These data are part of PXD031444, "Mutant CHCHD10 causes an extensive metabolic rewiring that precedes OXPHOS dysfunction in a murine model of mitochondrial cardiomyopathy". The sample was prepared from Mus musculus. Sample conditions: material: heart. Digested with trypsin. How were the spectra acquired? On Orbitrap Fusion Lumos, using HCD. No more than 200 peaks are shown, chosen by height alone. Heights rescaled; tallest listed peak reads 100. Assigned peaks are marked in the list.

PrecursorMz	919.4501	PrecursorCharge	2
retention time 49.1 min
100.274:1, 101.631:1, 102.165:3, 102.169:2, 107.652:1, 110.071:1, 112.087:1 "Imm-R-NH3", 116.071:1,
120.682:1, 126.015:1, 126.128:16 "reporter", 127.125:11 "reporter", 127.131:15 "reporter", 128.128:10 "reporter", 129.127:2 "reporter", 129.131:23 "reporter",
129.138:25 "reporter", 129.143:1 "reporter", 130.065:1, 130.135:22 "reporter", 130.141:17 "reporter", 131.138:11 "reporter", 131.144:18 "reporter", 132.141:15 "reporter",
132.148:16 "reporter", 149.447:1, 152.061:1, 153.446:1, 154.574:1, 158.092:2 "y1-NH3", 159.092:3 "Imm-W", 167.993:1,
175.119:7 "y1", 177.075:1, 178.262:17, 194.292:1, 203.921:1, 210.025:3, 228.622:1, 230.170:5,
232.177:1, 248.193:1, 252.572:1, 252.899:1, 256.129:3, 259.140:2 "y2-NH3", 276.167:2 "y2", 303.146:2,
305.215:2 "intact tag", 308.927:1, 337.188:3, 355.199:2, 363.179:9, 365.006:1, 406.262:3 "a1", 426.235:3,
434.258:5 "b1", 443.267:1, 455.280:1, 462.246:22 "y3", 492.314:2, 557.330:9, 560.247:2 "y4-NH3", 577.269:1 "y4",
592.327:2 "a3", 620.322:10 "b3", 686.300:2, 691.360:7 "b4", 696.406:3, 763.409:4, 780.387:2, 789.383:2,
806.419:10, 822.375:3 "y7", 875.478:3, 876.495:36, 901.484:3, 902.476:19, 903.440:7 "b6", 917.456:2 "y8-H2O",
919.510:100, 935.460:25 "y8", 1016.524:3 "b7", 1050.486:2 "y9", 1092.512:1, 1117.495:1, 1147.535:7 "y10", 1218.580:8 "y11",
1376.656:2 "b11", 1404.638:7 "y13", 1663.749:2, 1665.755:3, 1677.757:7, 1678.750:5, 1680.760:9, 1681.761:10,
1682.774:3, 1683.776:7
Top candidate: [TMTpro]-EGQ[Deamidated]APDLGTSDWTR, probability 98%
Chemical formula: C72[13C]7H121N19[15N]2O29 | Monoisotopic mass: 1836.8815 Da | Explained intensity: 51% | Bonds covered: 10 of 13 | From protein: Microtubule-associated protein tau (Mapt, P10637) | Observed mass: 1836.886 Da | Residues whose order the peaks leave open: G2-Q3, G8-S10